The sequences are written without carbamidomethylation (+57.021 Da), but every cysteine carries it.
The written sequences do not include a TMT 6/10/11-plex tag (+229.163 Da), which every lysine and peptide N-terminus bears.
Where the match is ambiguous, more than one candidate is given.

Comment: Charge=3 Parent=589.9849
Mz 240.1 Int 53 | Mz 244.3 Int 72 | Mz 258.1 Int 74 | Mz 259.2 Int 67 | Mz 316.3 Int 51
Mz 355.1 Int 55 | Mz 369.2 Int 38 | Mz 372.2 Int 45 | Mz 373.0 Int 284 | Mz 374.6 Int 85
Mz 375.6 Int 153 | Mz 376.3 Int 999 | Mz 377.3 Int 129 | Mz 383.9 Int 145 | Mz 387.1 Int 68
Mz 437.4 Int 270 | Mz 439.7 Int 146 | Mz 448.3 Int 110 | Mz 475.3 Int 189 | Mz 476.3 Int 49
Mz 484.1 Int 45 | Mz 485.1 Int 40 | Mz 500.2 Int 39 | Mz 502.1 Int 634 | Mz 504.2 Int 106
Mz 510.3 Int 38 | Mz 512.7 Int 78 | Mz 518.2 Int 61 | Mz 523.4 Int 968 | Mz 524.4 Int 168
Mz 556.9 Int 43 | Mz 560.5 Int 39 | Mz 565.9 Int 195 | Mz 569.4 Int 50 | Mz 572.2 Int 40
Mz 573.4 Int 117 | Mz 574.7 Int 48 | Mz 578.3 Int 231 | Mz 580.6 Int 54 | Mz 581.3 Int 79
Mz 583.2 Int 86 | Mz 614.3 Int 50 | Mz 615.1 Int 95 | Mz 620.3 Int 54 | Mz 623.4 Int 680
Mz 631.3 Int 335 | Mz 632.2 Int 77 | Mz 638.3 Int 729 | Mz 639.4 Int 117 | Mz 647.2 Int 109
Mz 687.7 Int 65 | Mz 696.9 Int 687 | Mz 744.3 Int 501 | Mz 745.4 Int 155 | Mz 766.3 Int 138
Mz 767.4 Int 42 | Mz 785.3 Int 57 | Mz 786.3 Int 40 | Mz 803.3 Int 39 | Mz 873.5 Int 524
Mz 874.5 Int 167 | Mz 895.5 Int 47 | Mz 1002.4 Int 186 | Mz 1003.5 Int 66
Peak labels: y1 = 376.3, y2 = 523.4, y3 = 638.3, b9++ = 696.9, b8++ = 623.4, b6++ = 502.1, b5 = 873.5, b4 = 744.3, b3 = 631.3, b5++ = 437.4, b7++ = 565.9, b6 = 1002.4, y2 13C = 524.4, b5 13C = 874.5, b4 13C = 745.4, y5-NH3++ or y5-H2O++ = 439.7, y4++ = 383.9, y4 = 766.3, y1 13C = 377.3, y3 13C = 639.4, y5++ = 448.3, y6-NH3++ or y6-H2O++ = 504.2, y6++ = 512.7, b3 13C = 632.2, b6 13C = 1003.5, b2 = 518.2, y3-H2O = 620.3, y7++ = 569.4, y5 = 895.5, y4 13C = 767.4, b2-H2O = 500.2
Possible peptides:
1. CQILEEQDFK (near certain)
Elemental formula: C72[13C]8H128N16[15N]2O24S; Calculated monoisotopic mass: 1766.9279 Da; Species: Homo sapiens; Order not fixed by the main ion series: C1-Q2

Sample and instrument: The sample material stems from Homo sapiens. Recorded for this sample: material: cells (streptavidin-enriched proximity-labeled proteins); genotype: doxycycline-inducible AT1R-APEX overexpression; extract: biotin-streptavidin enrichment; method: TMT multiplexed labeling, Orbitrap. Digestion of the proteins employed trypsin. Fragmentation was carried out by CID. Low-resolution MS/MS; allow 0.5 m/z on fragment masses.